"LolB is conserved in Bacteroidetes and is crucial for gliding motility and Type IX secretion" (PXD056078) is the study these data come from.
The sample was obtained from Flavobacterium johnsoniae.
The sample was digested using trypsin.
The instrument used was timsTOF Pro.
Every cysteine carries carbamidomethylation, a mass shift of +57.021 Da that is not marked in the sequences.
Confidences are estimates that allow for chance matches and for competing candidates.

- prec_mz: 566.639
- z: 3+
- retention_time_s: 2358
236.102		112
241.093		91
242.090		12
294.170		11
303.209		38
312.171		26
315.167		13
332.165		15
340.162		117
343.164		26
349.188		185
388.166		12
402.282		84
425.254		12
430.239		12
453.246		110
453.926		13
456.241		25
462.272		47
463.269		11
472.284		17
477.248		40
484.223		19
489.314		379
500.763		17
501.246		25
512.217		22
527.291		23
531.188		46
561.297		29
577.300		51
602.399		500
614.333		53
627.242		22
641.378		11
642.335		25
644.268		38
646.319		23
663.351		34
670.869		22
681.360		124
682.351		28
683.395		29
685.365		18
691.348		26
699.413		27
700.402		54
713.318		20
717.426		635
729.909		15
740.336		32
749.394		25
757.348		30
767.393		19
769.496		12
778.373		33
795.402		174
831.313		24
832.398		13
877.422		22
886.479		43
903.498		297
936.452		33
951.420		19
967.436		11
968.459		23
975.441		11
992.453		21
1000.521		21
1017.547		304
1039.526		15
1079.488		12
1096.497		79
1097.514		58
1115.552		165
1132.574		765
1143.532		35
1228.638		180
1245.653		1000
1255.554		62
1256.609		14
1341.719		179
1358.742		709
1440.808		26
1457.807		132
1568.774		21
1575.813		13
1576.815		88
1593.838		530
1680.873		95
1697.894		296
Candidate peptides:
* S(-18.01)NGVILDNWDLSVKR (85%)
* another sequence or form (15%)
PTMs: dehydration on S1 | Elemental formula: C75H120N22O23 | Theoretical neutral mass: 1696.8897 Da | Order not shown by the fragments: S1-G3, V13-R15
Peak annotations:
- b3, 241.093
- b4, 340.162
- int LDN, 343.164
- y3, 402.282
- a5, 425.254
- b5, 453.246
- y4-NH3, 472.284
- y4, 489.314
- y8-NH3++, 500.763
- y5, 602.399
- y10-H2O++, 614.333
- b7-H2O, 663.351
- y11-H2O++, 670.869
- b7, 681.360
- y6-H2O, 699.413
- y6-NH3, 700.402
- y6, 717.426
- b8-NH3, 778.373
- b8, 795.402
- y7-NH3, 886.479
- y7, 903.498
- y8-NH3, 1000.521
- y8, 1017.547
- b10-NH3, 1079.488
- b10, 1096.497
- y9-NH3, 1115.552
- y9, 1132.574
- y10-NH3, 1228.638
- y10, 1245.653
- y11-NH3, 1341.719
- y11, 1358.742
- y12, 1457.807
- precursor, 1697.894